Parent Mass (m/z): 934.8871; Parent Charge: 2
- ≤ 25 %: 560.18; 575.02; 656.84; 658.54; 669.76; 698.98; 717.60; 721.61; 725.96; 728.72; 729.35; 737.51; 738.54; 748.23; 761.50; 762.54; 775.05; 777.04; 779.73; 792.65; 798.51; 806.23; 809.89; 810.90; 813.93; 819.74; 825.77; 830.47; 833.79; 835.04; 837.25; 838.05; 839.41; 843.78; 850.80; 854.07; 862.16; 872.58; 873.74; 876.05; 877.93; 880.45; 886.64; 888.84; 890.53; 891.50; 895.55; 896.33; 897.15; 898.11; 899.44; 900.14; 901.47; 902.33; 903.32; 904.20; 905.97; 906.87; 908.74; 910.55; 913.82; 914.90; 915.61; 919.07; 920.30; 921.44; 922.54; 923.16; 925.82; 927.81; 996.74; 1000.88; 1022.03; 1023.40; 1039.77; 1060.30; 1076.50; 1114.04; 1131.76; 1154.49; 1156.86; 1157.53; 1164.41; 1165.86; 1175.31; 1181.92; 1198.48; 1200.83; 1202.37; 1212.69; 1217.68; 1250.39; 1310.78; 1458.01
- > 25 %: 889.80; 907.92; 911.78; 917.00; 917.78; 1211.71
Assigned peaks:
658.54 b5
738.54 y6
830.47 b7
839.41 y7
910.55 y8
1131.76 b10
1154.49 y10
1211.71 y11
1212.69 y11 M+1
1310.78 y12
Top candidate: FYTFVGDEATM(ox)DDDAR, 90%
Chemical formula: C80H113N19O31S
Bonds covered: 7 of 15
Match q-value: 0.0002
Precursor neutral mass: 1867.760 Da
Order not shown by the fragments: F1-F4, M11-R16

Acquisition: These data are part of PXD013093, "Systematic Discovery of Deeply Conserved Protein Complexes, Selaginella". Source organism: Selaginella moellendorffii. Digestion of the proteins employed trypsin. Instrument of acquisition: Orbitrap Fusion Lumos. The fragment scans are low resolution (about ±0.5 m/z).